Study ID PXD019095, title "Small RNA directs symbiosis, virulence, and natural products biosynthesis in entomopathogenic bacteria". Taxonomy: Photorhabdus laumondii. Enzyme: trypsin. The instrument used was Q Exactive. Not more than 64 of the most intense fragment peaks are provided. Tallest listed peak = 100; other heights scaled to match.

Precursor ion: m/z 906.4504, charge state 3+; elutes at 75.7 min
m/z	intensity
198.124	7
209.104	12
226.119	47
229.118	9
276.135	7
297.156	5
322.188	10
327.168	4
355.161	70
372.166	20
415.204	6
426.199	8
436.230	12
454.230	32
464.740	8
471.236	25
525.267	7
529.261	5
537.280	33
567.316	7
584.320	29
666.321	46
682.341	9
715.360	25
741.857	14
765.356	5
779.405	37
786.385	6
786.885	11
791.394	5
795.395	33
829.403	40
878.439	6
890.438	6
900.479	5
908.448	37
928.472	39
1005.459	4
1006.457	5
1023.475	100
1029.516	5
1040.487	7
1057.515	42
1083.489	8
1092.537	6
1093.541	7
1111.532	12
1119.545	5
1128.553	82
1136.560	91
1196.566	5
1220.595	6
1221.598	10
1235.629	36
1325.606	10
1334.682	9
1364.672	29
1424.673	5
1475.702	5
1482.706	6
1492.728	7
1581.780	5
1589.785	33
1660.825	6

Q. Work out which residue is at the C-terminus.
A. Arginine (R)

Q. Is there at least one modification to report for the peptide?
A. No modifications to list.

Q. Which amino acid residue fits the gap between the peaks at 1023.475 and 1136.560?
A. The interval measures 113.085 and matches leucine or isoleucine (L/I), residue mass 113.084.

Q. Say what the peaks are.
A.
- 322.19: y2 +FR
- 436.23: y3 +N
- 537.28: y4 +T
- 666.32: y5 +E
- 779.41: y6 +L
- 908.45: y7 +E
- 1023.48: y8 +D
- 1136.56: y9 +I
- 1235.63: y10 +V
- 1364.67: y11 +E
- 1492.73: y12 +Q
- 1589.79: y13 +P
- 795.40: y13^2+
- 1660.83: y14 +A
- 209.10: b2 +AH
- 372.17: b3 +Y
- 471.24: b4 +V
- 584.32: b5 +L
- 715.36: b6 +M
- 829.40: b7 +N
- 415.20: b7^2+
- 928.47: b8 +V
- 464.74: b8^2+
- 1057.52: b9 +E
- 529.26: b9^2+
- 1128.55: b10 +A
- 1482.71: b13 +PQE
- 741.86: b13^2+
- 1581.78: b14 +V
- 791.39: b14^2+
- 890.44: y7-H2O
- 1005.46: y8-H2O
- 1006.46: y8-NH3
- 1475.70: y12-NH3
- 786.39: y13-H2O^2+
- 786.89: y13-NH3^2+
- 1040.49: b9-NH3
- 1111.53: b10-NH3
- 900.48: a8
- 1029.52: a9
- 198.12: int PQ-CO
- 226.12: int PQ
- 229.12: int VE
- 297.16: int APQ
- 355.16: int PQE
- 426.20: int EAPQ
- 454.23: int PQEV
- 567.32: int PQEVI
- 682.34: int PQEVID

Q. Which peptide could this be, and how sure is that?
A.
1. AHYVLMNVEAPQEVIDELETNFR - 0.99
Likely also present: FGALVELNC(cam)ETDFVAK (2+, m/z 906.95): b3 276.14, y9 1083.49, y10 1196.57, y11 1325.61, y12 1424.67